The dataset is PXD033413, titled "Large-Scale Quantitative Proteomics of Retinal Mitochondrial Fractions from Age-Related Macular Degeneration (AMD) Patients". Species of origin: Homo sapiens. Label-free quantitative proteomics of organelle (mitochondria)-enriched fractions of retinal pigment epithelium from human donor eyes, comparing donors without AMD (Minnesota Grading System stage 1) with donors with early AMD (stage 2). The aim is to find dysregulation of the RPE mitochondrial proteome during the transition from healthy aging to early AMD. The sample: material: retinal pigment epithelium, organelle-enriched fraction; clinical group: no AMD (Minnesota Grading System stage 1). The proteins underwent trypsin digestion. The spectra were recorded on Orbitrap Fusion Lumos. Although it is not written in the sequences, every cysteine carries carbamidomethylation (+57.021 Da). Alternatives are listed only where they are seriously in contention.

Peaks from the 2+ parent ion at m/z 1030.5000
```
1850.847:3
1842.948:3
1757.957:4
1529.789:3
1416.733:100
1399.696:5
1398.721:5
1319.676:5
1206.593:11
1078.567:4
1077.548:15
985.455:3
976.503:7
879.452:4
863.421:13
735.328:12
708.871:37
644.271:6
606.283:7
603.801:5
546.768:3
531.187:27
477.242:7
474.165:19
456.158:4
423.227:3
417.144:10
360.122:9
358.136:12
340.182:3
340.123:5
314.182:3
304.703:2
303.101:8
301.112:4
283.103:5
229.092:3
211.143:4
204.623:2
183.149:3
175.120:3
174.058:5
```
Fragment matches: [(174.058, "b1"), (175.120, "y1"), (183.149, "internal IP-CO"), (211.143, "internal IP"), (229.092, "internal GGGG"), (301.112, "internal EGGG"), (303.101, "b2"), (360.122, "b3"), (417.144, "b4"), (456.158, "b5-H2O"), (474.165, "b5"), (477.242, "y4"), (531.187, "b6"), (603.801, "y10^2"), (606.283, "y5"), (644.271, "b7"), (708.871, "y12^2"), (735.328, "y6"), (863.421, "y7"), (879.452, "y17^2"), (976.503, "y8"), (1077.548, "y9"), (1206.593, "y10"), (1319.676, "y11"), (1398.721, "y12-H2O"), (1399.696, "y12-NH3"), (1416.733, "y12")]
Proposed sequence: (+42.01)-MEGGGGIPLETLKEESQSR (very high)
PTMs: acetylation on the N-terminus
Formula: C85H142N24O33S
Explained intensity: 85%
Bond coverage: 16 of 18
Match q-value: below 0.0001
Species: Homo sapiens
Measured neutral mass: 2058.985 Da